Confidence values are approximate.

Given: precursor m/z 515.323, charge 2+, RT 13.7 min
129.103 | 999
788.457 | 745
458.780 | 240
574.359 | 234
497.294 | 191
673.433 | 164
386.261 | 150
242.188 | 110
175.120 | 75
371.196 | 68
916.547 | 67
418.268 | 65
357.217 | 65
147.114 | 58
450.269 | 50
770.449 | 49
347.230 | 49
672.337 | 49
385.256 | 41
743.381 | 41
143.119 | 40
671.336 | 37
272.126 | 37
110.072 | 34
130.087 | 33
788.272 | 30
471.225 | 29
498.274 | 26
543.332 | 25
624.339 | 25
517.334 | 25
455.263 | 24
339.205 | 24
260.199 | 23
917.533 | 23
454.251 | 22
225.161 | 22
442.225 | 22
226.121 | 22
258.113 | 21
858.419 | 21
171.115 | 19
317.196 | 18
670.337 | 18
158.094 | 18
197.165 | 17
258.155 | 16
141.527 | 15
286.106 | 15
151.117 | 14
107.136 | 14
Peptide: LKDVGVASLK (near certain)
Modifications: none; Formula: C46H84N12O14; Theoretical neutral mass: 1028.6230 Da; Explained intensity: 75%; Bonds covered: 9 of 9; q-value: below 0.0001; Protein: Radical SAM protein (C3Y92_20420, A0A4P6I683); Order not shown by the fragments: none
Labelled peaks: [(129.103, "y(1)-H2O"), (130.087, "y(1)-NH3"), (143.119, "internal VA-CO"), (147.114, "y(1)"), (171.115, "internal VA"), (225.161, "b(2)-NH3"), (242.188, "b(2)"), (260.199, "y(2)"), (272.126, "internal DVG"), (339.205, "b(3)-H2O"), (347.230, "y(3)"), (357.217, "b(3)"), (371.196, "internal DVGV"), (418.268, "y(4)"), (450.269, "y(9)-NH3^2"), (458.780, "y(9)^2"), (517.334, "y(5)"), (574.359, "y(6)"), (673.433, "y(7)"), (770.449, "b(8)"), (788.457, "y(8)"), (916.547, "y(9)")]

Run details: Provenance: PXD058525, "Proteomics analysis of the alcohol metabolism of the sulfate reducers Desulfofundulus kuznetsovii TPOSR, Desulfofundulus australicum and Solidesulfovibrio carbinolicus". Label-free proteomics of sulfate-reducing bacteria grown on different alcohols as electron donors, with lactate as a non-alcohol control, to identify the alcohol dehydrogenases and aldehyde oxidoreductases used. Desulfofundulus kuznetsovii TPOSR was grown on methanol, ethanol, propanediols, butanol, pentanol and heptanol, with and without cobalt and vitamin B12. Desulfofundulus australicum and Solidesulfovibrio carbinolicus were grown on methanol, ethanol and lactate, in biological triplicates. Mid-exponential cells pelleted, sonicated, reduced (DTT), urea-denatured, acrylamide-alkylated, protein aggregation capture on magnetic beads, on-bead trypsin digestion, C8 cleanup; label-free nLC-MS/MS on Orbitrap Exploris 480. Experimental condition: material: cells; genotype: wild type; treatment: electron donor: ethanol; dose: 20 mM; medium: sulfate basal medium with cobalt and vitamin B12; time: mid-exponential phase. Digestion: trypsin. The fragmentation method was HCD, and the measurements were made on Orbitrap Exploris 480.